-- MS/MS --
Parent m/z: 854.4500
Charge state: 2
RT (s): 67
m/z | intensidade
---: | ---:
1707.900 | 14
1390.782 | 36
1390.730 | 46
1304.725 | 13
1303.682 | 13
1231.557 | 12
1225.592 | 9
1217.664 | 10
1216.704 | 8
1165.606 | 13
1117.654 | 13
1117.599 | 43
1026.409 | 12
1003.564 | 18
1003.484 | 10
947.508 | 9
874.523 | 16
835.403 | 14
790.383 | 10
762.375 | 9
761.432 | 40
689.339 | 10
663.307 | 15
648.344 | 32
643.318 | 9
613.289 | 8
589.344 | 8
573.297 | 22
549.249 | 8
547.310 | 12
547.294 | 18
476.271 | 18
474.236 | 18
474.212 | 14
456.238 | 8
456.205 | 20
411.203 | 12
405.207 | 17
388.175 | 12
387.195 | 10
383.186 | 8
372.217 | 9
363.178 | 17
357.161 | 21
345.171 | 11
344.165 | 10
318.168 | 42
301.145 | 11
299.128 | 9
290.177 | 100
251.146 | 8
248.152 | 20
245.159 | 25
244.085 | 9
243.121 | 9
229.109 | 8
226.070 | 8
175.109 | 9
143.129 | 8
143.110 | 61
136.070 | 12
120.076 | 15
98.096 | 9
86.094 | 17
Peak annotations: 363.178 y3 +DTK | 476.271 y4 +I | 547.310 y5 +A | 648.344 y6 +T | 761.432 y7 +I | 874.523 y8 +I | 1003.564 y9 +E | 1117.599 y10 +N | 1303.682 y12 +SV | 1390.730 y13 +S | 405.207 b3 +(cam)-LFS | 345.171 y3-H2O | 372.217 y7-H2O²⁺ | 387.195 b3-H2O | 474.236 b4-H2O | 573.297 b5-H2O | 1707.900 prec | 86.094 imm L/I
Match: (cam)-LFSSVNEIITAIDTK, 70%
Neutral mass: 1706.885 Da

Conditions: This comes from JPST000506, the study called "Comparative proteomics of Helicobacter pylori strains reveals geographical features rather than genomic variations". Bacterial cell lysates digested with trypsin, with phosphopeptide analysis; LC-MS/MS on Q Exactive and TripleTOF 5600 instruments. The peptides result from digestion with trypsin.